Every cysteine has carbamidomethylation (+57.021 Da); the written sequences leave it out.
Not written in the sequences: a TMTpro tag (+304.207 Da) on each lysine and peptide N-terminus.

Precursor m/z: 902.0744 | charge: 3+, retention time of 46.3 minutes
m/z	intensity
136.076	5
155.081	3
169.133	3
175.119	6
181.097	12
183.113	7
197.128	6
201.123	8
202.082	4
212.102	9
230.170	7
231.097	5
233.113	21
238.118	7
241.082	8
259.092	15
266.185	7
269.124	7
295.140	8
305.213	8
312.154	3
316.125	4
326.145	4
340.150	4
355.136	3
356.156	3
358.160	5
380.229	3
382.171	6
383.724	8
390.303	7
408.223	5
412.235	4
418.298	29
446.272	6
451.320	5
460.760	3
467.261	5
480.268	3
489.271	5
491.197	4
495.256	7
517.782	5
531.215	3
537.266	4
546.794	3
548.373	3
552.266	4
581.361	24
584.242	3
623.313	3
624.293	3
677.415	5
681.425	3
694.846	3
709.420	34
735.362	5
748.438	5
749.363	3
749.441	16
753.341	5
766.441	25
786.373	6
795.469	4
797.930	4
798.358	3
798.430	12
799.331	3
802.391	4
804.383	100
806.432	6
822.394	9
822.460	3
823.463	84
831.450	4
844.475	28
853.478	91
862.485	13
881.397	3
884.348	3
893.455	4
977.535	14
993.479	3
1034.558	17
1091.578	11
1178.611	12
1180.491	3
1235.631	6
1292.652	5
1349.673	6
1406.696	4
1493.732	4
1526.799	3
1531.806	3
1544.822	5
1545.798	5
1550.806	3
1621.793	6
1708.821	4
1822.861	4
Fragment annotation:
233.113  y2 +VD
491.197  y4 +EE
418.298  b1 +L
581.361  b2 +Y
709.420  b3 +Q
766.441  b4 +G
823.463  b5 +G
977.535  b7 +PG
1034.558  b8 +G
1091.578  b9 +G
1178.611  b10 +S
1235.631  b11 +G
1292.652  b12 +G
1349.673  b13 +G
1406.696  b14 +G
1493.732  b15 +S
1621.793  b17 +GA
1708.821  b18 +S
1822.861  b20 +GG
806.432  b5-NH3
390.303  a1
681.425  a3
795.469  a5
202.082  internal GGS
212.102  internal GGP
269.124  internal GGPG
340.150  internal EEV-H2O
356.156  internal PGGGS
358.160  internal EEV
136.076  imm. Y
305.213  cleaved tag
Best hit: LYQGGPGGGSGGGGSGASGGPT[Phospho]IEEVD
Est. probability: 60%
Lower-ranked matches: LYQGGPGGGSGGGGSGAS[Phospho]GGPTIEEVD, 35%
Taxon: Homo sapiens
Precursor neutral mass: 2703.201 Da

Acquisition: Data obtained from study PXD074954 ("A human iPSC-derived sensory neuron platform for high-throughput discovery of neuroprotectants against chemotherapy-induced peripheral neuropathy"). Sample from Homo sapiens. Digestion was done with trypsin. The mass spectrometer used was Orbitrap Ascend, with HCD as the fragmentation method.